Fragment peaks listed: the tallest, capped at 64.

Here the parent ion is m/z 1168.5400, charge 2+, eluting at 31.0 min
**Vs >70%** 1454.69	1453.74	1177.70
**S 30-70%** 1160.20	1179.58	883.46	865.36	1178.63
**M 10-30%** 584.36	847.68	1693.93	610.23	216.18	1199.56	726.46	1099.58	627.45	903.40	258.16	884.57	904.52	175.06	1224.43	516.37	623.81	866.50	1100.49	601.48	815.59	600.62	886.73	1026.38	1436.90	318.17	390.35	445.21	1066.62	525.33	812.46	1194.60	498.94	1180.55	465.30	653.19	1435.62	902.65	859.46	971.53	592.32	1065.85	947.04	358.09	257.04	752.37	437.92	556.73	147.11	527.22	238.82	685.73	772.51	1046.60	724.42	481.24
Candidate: NTAGGDQPAAPGTVGAMNAAGHDQK, probability 90%
Formula: C94H150N32O36S; Calculated monoisotopic mass: 2335.0611 Da; Mass error: +1.9 ppm; Matched intensity: 38%; Bond coverage: 11 of 24
Annotation: y1 at 147.11, y3 at 390.35, y4 at 527.22, y5 at 584.36, y7 at 726.46, y9 at 971.53, y11 at 1099.58, y15 at 1453.74, b2 at 216.18, b6 at 516.37, b9 at 812.46, b10 at 883.46, y2-NH3 at 258.16, b7-NH3 at 627.45, b8-NH3 at 724.42, b10-H2O at 865.36, b10+i at 884.57, y11+i at 1100.49, y15+i at 1454.69

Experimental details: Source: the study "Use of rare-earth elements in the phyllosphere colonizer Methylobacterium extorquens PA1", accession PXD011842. Sample origin: Methylorubrum extorquens PA1. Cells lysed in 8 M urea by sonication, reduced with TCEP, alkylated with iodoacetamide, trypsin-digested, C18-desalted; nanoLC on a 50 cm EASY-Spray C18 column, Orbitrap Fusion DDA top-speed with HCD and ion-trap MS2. The sample: strain: PA1; material: bacterial cells. Cleavage enzyme: trypsin. The instrument in this experiment was Orbitrap Fusion; ions were fragmented by HCD. Fragment m/z values are accurate only to about 0.5.